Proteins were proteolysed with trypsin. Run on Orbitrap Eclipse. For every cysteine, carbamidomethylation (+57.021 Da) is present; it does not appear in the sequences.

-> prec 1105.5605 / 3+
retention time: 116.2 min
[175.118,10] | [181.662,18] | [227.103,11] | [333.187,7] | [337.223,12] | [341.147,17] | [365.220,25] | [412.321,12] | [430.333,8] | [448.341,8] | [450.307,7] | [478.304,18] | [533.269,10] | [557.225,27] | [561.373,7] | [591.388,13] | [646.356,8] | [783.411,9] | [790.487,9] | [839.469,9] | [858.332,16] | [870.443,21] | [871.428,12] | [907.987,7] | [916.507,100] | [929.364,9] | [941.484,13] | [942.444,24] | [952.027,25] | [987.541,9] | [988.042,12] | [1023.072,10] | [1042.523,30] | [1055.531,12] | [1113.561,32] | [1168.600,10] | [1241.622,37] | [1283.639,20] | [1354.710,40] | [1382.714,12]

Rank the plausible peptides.
  IDPENTDWDALAAAPGPLILQATASHLAESAR (confidence 99%)

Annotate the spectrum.
y1 (175.118), int(PE) (227.103), y3 (333.187), int(PEN) (341.147), int(PGPL) (365.220), int(PGPLI) (478.304), y5 (533.269), int(PENTD) (557.225), int(PGPLIL) (591.388), y6 (646.356), y7 (783.411), y16²⁺ (839.469), y8 (870.443), y18-NH3²⁺ (907.987), y18²⁺ (916.507), y9 (941.484), y19²⁺ (952.027), y20²⁺ (987.541), y20²⁺ iso1 (988.042), y21²⁺ (1023.072), y10 (1042.523), y11 (1113.561), y12 (1241.622), y13 (1354.710), b27-H2O²⁺ (1382.714)

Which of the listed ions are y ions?
y1, y3, y5, y6, y7, y8, y9, y10, y11, y12, y13, y16, y18, y19, y20 and y21.

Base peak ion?
The peak at m/z 916.507 is the ion y18²⁺, which here means the last 18 residues (PGPLILQATASHLAESAR), charge 2+.

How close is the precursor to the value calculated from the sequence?
A theoretical m/z of 1105.5599 puts the error at +0.5 ppm.